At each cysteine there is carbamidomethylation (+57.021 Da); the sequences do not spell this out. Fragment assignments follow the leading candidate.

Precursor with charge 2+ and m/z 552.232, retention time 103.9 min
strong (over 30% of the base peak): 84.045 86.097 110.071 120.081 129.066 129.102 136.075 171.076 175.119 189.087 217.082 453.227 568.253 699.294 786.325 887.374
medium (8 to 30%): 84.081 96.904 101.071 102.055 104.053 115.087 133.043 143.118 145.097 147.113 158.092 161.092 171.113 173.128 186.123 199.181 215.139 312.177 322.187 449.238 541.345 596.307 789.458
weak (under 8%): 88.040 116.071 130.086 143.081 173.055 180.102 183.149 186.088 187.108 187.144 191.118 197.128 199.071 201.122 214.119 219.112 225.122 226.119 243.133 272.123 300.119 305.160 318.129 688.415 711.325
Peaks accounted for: y1 +R = 175.119; y2 +F = 322.187; y3 +M = 453.227; y4 +D = 568.253; y5 +M = 699.294; y6 +S = 786.325; y7 +T = 887.374; b2 +TD = 217.082; b3 +T = 318.129; y1-NH3 = 158.092; y2-NH3 = 305.160; b2-H2O = 199.071; b3-H2O = 300.119; a2 = 189.087; immonium D = 88.040; immonium M = 104.053; immonium F = 120.081
Likeliest peptide: TDTSMDMFR
ID confidence: 90%
PTMs: none | Bond coverage: 7 of 8 | Order not shown by the fragments: T1-D2

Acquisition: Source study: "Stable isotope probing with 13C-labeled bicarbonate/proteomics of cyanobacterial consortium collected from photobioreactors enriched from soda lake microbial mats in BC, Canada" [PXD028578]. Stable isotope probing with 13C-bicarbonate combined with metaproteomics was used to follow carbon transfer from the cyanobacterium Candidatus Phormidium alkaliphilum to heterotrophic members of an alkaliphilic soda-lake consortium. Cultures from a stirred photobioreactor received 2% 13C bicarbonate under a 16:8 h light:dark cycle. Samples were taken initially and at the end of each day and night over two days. Conditions of this sample: organism: cyanobacterial consortium (Candidatus Phormidium alkaliphilum with heterotrophic bacteria); material: cell pellet; treatment: 13C-bicarbonate (2% 13C); setting: stirred photobioreactor, 16:8 h light:dark. Protein digestion was performed with trypsin. Spectra from Q Exactive, fragmentation method HCD.